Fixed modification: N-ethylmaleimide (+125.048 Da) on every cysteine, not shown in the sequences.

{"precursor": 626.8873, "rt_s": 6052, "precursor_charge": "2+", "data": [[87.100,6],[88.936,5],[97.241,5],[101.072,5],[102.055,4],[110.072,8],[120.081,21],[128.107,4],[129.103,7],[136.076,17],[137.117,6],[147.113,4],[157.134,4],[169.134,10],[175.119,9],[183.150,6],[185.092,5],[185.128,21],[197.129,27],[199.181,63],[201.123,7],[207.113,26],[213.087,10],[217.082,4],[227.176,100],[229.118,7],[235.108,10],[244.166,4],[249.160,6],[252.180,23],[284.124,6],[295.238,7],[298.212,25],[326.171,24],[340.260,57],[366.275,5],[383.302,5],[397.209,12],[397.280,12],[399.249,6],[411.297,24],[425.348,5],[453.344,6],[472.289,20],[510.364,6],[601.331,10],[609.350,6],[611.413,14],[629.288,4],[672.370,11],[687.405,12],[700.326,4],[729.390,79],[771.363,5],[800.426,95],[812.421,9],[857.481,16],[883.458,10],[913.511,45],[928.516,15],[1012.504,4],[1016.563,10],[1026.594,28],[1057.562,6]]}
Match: ILLLAGAEPTVR (high, 99%)
Chemical formula: C57H101N15O16; Theoretical neutral mass: 1251.7551 Da; Precursor error: +4.0 ppm; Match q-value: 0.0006; Residues the ladder does not order: P9-V11
Identified fragments:
mz,ion
102.055,immonium E
157.134,internal LA-28
175.119,y1
185.128,internal LA
199.181,a2
201.123,internal TV
227.176,b2
298.212,internal LLA
340.260,b3
411.297,internal LLLA
425.348,a4
453.344,b4
472.289,y4
601.331,y5
672.370,y6
729.390,y7
800.426,y8
913.511,y9
1026.594,y10

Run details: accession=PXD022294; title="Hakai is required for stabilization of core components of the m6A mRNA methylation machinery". Species: Drosophila melanogaster. Sample details: strain: S2R+; material: cells; silac mix: Hakai knockdown (heavy) vs lacZ control knockdown (light), forward. Digestion enzyme: trypsin. These are HCD spectra acquired on Q Exactive Plus.